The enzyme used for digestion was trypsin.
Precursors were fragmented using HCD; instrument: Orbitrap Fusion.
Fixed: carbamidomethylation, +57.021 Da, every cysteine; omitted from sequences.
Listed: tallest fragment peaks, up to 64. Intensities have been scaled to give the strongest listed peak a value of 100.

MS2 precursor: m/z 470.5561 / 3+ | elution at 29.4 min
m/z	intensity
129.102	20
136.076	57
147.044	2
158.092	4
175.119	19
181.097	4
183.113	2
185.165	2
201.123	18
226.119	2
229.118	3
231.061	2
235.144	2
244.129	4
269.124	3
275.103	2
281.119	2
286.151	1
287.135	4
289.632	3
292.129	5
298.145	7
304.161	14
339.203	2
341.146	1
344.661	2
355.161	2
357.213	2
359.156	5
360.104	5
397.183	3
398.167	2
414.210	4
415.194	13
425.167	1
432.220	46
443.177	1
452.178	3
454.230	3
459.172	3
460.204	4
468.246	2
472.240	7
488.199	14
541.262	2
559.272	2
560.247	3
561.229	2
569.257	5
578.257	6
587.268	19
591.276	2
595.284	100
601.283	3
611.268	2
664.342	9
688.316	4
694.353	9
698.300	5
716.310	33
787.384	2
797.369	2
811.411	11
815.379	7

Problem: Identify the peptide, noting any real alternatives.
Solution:
  DLKDDEVYQER - very high

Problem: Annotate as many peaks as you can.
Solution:
immonium Y	136.076
y1-NH3	158.092
y1	175.119
a2	201.123
b2	229.118
int. DD	231.061
int. KD	244.129
y2-H2O	286.151
y2-NH3	287.135
y4-NH3²⁺	289.632
int. YQ	292.129
y4²⁺	298.145
y2	304.161
b3-H2O	339.203
b3	357.213
int. KDD	359.156
int. DDE	360.104
y3-H2O	414.210
y3-NH3	415.194
y3	432.220
b4-H2O	454.230
int. DDEV	459.172
b4	472.240
int. KDDE	488.199
a5	559.272
b5-H2O	569.257
y4-NH3	578.257
b5	587.268
y9²⁺	591.276
y4	595.284
a6	688.316
y5	694.353
b6-H2O	698.300
b6	716.310
a7	787.384
b7-H2O	797.369
b7	815.379